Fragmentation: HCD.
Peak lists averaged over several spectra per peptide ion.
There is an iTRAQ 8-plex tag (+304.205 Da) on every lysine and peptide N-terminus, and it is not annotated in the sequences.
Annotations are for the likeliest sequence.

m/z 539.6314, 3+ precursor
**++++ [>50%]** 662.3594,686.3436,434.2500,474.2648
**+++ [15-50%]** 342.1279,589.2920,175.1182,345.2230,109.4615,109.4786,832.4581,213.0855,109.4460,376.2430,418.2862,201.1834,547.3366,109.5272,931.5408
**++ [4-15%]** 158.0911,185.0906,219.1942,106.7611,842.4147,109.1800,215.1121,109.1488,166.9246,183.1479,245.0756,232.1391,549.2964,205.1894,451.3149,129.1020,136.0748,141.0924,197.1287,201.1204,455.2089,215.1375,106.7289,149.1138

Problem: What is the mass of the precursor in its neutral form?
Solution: Taking the proton mass 1.00728 off the m/z and then multiplying by 3 gives 1615.872 Da.

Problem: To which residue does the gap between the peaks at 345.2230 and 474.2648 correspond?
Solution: Gap of 129.0418 observed, consistent with residue mass 129.0426 for glutamate (E).

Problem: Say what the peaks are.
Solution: y1 +R = 175.1182 | y2 +G = 232.1391 | y3 +I = 345.2230 | y4 +E = 474.2648 | y5 +D = 589.2920 | y6 +P = 686.3436 | b1 +E = 434.2500 | b2 +I = 547.3366 | b3 +D = 662.3594 | b6 +IGV = 931.5408 | y1-NH3 = 158.0911 | y2-NH3 = 215.1121 | int(PD-CO) = 185.0906 | int(VP) = 197.1287 | int(PD) = 213.0855 | int(DE) = 245.0756 | int(PDE) = 342.1279 | int(PDEI) = 455.2089

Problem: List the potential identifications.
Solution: EIDIGVPDEIGR
Match confidence: 0.99
Alternative assignments: n/a

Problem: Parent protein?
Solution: Cell division control protein 48 homolog A (CDC48A, P54609), residues 369 to 380 (not unique: other genes encoding it, 2).

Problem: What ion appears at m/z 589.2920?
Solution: Peak m/z 589.2920 -> y5: the last 5 residues (DEIGR), charge 1+.

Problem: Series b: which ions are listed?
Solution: b1, b2, b3 and b6.

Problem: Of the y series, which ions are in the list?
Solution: y1, y2, y3, y4, y5 and y6.